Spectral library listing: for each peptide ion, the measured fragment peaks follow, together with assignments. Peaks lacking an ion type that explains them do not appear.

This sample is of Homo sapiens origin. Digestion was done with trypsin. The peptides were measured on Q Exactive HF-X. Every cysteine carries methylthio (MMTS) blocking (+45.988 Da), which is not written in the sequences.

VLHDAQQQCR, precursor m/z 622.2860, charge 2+
110.071 | 257 <H immonium>
111.076 | 49 <H immonium iso1>
175.119 | 71 <y1>
185.165 | 136 <a2>
213.161 | 55 <b2>
253.093 | 137 <int(HD)>
350.220 | 190 <b3>
507.208 | 73 <y8-H2O 2+>
516.211 | 1000 <y8 2+>
572.758 | 192 <y9 2+>
613.775 | 70 <p-NH3 2+>
708.296 | 64 <y5>
779.333 | 238 <y6>
894.357 | 457 <y7>
1031.420 | 224 <y8>
Confidence: 0.99

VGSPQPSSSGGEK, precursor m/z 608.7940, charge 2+
101.071 | 42 <Q immonium>
129.103 | 78 <a2>
147.112 | 53 <y1>
157.096 | 53 <b2>
226.119 | 397 <b3-H2O>
242.111 | 31 <int(GSP)>
244.131 | 44 <b3>
429.701 | 38 <y9-H2O 2+>
469.242 | 64 <b5>
487.233 | 554 <y10 2+>
521.747 | 224 <y11-H2O 2+>
522.242 | 54 <y11-NH3 2+>
530.749 | 135 <y11 2+>
599.790 | 68 <p-H2O 2+>
651.296 | 41 <y7>
748.346 | 1000 <y8>
859.378 | 63 <y9-NH3>
876.395 | 60 <y9>
973.456 | 133 <y10>
Confidence: 0.99